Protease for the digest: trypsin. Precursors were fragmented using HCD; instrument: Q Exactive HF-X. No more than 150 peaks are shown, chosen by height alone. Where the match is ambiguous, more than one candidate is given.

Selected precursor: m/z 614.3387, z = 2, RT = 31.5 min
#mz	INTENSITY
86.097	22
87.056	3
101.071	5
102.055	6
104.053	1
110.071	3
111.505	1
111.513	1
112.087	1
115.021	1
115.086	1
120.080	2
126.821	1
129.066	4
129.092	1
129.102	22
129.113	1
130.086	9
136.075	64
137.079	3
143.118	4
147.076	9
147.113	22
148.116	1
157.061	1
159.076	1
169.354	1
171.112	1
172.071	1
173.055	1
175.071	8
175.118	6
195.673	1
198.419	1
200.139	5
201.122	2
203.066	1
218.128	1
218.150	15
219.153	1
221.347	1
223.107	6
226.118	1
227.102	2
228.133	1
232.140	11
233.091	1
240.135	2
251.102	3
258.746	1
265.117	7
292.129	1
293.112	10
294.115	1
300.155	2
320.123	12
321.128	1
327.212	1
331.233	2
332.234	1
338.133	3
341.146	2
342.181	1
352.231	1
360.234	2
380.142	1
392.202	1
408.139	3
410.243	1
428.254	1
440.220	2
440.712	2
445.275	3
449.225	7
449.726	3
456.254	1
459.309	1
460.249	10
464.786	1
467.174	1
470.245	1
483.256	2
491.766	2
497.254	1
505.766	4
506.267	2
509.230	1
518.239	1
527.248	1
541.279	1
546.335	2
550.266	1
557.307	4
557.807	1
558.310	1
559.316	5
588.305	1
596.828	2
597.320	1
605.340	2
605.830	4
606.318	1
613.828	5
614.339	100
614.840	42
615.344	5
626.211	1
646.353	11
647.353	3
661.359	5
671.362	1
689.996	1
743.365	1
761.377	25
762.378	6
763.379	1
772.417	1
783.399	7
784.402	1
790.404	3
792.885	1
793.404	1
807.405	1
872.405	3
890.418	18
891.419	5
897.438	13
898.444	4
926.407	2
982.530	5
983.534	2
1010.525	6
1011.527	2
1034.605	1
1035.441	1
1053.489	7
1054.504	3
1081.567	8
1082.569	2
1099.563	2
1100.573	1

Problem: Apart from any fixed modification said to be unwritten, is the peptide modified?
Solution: No, none to report.

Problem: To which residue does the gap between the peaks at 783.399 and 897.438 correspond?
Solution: Peak-to-peak difference 114.039; matches asparagine (N), residue mass 114.043.

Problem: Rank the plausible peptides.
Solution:
1. GIRETPENLAK, very strong

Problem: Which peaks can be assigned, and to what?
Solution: 147.113 y1 +K, 218.150 y2 +A, 331.233 y3 +L, 445.275 y4 +N, 671.362 y6 +PE, 772.417 y7 +T, 171.112 b2 +GI, 327.212 b3 +R, 456.254 b4 +E, 557.307 b5 +T, 783.399 b7 +PE, 392.202 b7++, 897.438 b8 +N, 449.225 b8++, 1010.525 b9 +L, 505.766 b9++, 1081.567 b10 +A, 541.279 b10++, 129.102 y1-H2O, 130.086 y1-NH3, 200.139 y2-H2O, 201.122 y2-NH3, 428.254 y4-NH3, 440.220 b8-H2O++, 440.712 b8-NH3++, 497.254 b9-NH3++, 143.118 a2, 982.530 a9, 605.340 parent-H2O++, 605.830 parent-NH3++, 614.339 parent++, 341.146 internal PEN, 86.097 imm L/I, 87.056 imm N, 102.055 imm E, 112.087 imm R-NH3, 129.113 imm R, 148.116 y1 isotope, 219.153 y2 isotope, 332.234 y3 isotope, 449.726 b8++ isotope, 506.267 b9++ isotope, 558.310 b5 isotope, 614.840 parent++ isotope, 615.344 parent++ 2nd isotope, 784.402 b7 isotope, 898.444 b8 isotope, 983.534 a9 isotope, 1011.527 b9 isotope, 1082.569 b10 isotope

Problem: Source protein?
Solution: Phenylalanine--tRNA ligase beta subunit (FARSB, Q9NSD9), residues 319 to 329.

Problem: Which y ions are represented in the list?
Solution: y1, y2, y3, y4, y6 and y7.

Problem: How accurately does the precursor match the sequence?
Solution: The error is +0.8 ppm, given a calculated m/z of 614.3382.

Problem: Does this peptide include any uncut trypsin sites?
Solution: Missed cleavages: 1; C-terminal to R3.